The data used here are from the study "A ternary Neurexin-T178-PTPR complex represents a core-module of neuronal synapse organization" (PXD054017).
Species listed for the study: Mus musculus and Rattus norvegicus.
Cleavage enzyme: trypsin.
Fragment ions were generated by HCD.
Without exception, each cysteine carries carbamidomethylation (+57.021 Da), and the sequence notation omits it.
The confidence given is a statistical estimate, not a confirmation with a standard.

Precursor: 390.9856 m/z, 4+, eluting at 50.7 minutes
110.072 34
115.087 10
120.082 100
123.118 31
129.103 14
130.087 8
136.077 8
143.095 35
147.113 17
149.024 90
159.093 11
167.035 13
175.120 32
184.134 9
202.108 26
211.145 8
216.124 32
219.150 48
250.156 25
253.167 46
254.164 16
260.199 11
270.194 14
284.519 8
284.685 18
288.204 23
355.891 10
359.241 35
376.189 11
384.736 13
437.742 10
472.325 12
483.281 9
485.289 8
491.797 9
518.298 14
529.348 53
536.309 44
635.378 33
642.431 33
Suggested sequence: IRPQTWHLGIALR
How sure: 99%
Modified residues: none
Chemical formula: C72H117N23O16
Monoisotopic mass: 1559.9049 Da
Error: +5.4 ppm
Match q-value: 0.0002
Observed mass: 1559.913 Da
Order not shown by the fragments: I1-R2, P3-H7
Fragment assignments: 529.35 (y5), 253.17 (b2-NH3), 359.24 (y3), 110.07 (H immonium), 642.43 (y6), 175.12 (y1), 288.20 (y2), 270.19 (b2), 472.33 (y4), 159.09 (W immonium)